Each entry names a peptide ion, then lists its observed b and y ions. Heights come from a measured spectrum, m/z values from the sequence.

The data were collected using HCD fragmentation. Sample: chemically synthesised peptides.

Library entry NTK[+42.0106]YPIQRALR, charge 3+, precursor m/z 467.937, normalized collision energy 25
644.380 ... 180 y10^2, 593.856 ... 1000 y9^2
508.804 ... 990 y8^2, 427.272 ... 520 y7^2
386.203 ... 90 b3, 378.746 ... 20 y6^2
216.098 ... 90 b2, 175.119 ... 20 y1

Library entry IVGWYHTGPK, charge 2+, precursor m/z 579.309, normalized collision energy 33
1044.526 ... 140 y9, 945.458 ... 1000 y8
888.436 ... 90 y7, 702.357 ... 350 y6
539.294 ... 210 y5, 522.767 ... 240 y9^2
473.233 ... 360 y8^2, 456.261 ... 10 b4
444.722 ... 80 y7^2, 402.235 ... 180 y4
351.682 ... 30 y6^2, 301.187 ... 80 y3
270.181 ... 80 b3, 244.166 ... 40 y2
213.160 ... 310 b2, 147.113 ... 20 y1

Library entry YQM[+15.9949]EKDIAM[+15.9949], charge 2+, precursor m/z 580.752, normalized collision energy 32
997.433 ... 20 y8, 995.450 ... 120 b8
924.413 ... 130 b7, 869.374 ... 490 y7
811.329 ... 190 b6, 722.339 ... 190 y6
696.302 ... 20 b5, 593.296 ... 130 y5
568.207 ... 60 b4, 499.220 ... 100 y8^2
465.201 ... 30 y4, 462.710 ... 20 b7^2
439.165 ... 100 b3, 435.191 ... 10 y7^2
406.168 ... 40 b6^2, 350.174 ... 30 y3
292.129 ... 450 b2, 237.090 ... 510 y2
166.053 ... 1000 y1

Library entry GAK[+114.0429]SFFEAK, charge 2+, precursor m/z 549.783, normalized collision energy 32
970.499 ... 130 y7, 952.452 ... 20 b8
881.415 ... 30 b7, 752.373 ... 30 b6
728.361 ... 1000 y6, 641.329 ... 270 y5
605.304 ... 30 b5, 521.272 ... 230 y8^2
494.261 ... 260 y4, 485.753 ... 340 y7^2
458.236 ... 70 b4, 371.204 ... 510 b3
347.193 ... 170 y3, 218.150 ... 550 y2
147.113 ... 230 y1, 129.066 ... 90 b2

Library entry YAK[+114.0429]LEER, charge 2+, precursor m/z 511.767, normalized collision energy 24
859.463 ... 390 y6, 848.415 ... 70 b6
788.426 ... 1000 y5, 719.372 ... 150 b5
590.330 ... 110 b4, 546.288 ... 870 y4
477.246 ... 590 b3, 433.204 ... 320 y3
430.235 ... 410 y6^2, 394.717 ... 720 y5^2
304.162 ... 320 y2, 235.108 ... 410 b2
175.119 ... 110 y1

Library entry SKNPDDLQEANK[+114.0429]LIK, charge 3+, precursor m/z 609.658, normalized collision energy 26
1057.600 ... 250 y8, 1027.469 ... 170 b9
929.541 ... 900 y7, 898.427 ... 250 b8
840.931 ... 290 b14^2, 806.420 ... 940 y13^2
800.499 ... 630 y6, 784.389 ... 290 b13^2
770.368 ... 510 b7, 749.399 ... 1000 y12^2
729.462 ... 360 y5, 727.847 ... 150 b12^2
657.284 ... 370 b6, 585.846 ... 180 y9^2
529.304 ... 120 y8^2, 514.238 ... 190 b9^2
449.717 ... 240 b8^2, 400.753 ... 170 y6^2
385.688 ... 140 b7^2, 373.281 ... 190 y3
330.177 ... 330 b3, 260.197 ... 240 y2
216.134 ... 510 b2, 147.113 ... 580 y1